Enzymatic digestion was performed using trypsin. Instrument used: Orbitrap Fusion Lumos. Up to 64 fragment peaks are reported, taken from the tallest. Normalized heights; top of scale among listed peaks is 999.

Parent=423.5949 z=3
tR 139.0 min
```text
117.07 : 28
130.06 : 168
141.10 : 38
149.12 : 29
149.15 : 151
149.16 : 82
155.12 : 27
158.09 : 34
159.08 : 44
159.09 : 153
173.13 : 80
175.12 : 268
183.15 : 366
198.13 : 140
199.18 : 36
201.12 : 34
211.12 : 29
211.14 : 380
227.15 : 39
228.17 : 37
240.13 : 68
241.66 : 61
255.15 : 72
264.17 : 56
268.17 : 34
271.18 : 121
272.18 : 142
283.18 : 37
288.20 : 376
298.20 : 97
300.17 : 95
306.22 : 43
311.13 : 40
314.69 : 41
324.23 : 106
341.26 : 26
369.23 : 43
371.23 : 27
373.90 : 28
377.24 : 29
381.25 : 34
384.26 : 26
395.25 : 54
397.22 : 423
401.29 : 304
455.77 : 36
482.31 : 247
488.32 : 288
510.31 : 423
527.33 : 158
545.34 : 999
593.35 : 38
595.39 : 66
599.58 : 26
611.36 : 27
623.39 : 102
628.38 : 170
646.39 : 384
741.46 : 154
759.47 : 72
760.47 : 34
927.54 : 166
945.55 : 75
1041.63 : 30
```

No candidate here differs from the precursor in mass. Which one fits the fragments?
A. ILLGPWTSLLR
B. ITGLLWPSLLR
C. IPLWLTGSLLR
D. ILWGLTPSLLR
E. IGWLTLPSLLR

C fits best.

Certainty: almost certain
Annotation:
158.09,y1-NH3
159.08,int TG
159.09,imm. W
173.13,int SL-CO
175.12,y1
183.15,a2
201.12,int SL
211.14,b2
264.17,y5-H2O++
271.18,y2-NH3
272.18,int LW-CO
288.20,y2
300.17,int LW
306.22,b3-H2O
314.69,y6-H2O++
324.23,b3
371.23,y7-H2O++
384.26,y3-NH3
397.22,int PLW
401.29,y3
482.31,a4
488.32,y4
510.31,b4
527.33,y5-H2O
545.34,y5
595.39,a5
623.39,b5
628.38,y6-H2O
646.39,y6
741.46,y7-H2O
759.47,y7
927.54,y8-H2O
945.55,y8